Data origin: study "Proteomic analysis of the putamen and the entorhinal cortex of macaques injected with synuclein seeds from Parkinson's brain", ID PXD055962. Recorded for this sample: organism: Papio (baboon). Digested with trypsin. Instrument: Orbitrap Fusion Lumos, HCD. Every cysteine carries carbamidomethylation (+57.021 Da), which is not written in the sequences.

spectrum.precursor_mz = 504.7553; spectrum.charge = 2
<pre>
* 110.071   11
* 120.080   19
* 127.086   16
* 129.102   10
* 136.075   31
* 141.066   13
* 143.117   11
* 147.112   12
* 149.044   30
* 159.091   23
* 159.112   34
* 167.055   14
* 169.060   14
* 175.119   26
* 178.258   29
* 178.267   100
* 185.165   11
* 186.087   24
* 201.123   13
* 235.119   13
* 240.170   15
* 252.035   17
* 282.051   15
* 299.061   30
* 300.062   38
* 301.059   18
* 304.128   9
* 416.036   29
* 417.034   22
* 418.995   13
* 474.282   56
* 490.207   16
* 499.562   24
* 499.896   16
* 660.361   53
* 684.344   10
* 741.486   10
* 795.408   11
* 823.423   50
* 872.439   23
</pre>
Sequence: ANYWWLR (0.95)
Modified residues: none; Formula: C50H65N13O10; Monoisotopic mass: 1007.4977 Da; Precursor mass error: -1.7 ppm; Protein: Bifunctional purine biosynthesis protein ATIC (ATIC, A0A096NWB8); Measured neutral mass: 1007.496 Da; Residues whose order the peaks leave open: A1-N2, W5-L6
Peak annotations:
  175.119 y1+
  474.282 y3+
  660.361 y4+
  823.423 y5+
  186.087 b2+
  169.060 b2-NH3+
  136.075 Y immonium
  159.091 W immonium